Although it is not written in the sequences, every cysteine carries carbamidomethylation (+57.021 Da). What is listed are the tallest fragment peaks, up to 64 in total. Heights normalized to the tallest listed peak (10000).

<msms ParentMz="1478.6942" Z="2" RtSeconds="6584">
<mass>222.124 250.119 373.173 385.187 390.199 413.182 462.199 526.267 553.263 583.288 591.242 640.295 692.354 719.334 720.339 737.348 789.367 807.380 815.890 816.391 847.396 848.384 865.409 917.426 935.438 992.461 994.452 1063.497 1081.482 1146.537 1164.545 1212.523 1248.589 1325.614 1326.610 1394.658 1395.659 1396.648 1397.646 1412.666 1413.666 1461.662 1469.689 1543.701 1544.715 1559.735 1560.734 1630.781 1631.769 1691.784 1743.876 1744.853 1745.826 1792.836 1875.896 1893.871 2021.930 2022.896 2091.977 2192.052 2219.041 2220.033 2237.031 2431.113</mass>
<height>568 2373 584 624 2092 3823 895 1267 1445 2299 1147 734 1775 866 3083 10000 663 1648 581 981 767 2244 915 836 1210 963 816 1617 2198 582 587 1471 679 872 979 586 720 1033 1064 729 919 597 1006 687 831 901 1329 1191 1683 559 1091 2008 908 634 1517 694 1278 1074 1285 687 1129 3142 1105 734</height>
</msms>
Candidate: LHYIGHSQGATTFFALMSEQPSYNEK (confidence 90%)
Theoretical neutral mass: 2955.3861 Da; Error: -4.2 ppm; Species: Bombyx mori; Precursor neutral mass: 2955.374 Da; Order taken from the database: L1-F13, N24-K26
Peaks accounted for: 390.199 y3 | 553.263 y4 | 640.295 y5 | 737.348 y6 | 865.409 y7 | 994.452 y8 | 1081.482 y9 | 1212.523 y10 | 1325.614 y11 | 1396.648 y12 | 1543.701 y13 | 1413.666 b13 | 1560.734 b14 | 1631.769 b15 | 816.391 b15^2 | 1744.853 b16 | 1875.896 b17 | 2091.977 b19 | 2220.033 b20 | 373.173 y3-NH3 | 719.334 y6-H2O | 847.396 y7-H2O | 848.384 y7-NH3 | 1248.589 b12-H2O | 1395.659 b13-H2O | 2192.052 a20 | 1469.689 p-H2O^2 | 462.199 internal PSYN | 591.242 internal PSYNE | 1326.610 y11+i | 1397.646 y12+i | 1544.715 y13+i

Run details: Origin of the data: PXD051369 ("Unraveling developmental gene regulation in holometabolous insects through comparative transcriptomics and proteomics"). Sampled organism(s): Bombyx mori. Experimental condition: material: whole animal; time: egg, freshly laid (white); stage: egg. The enzyme used for digestion was trypsin. Note that the data were acquired on Orbitrap Exploris 480 with HCD fragmentation.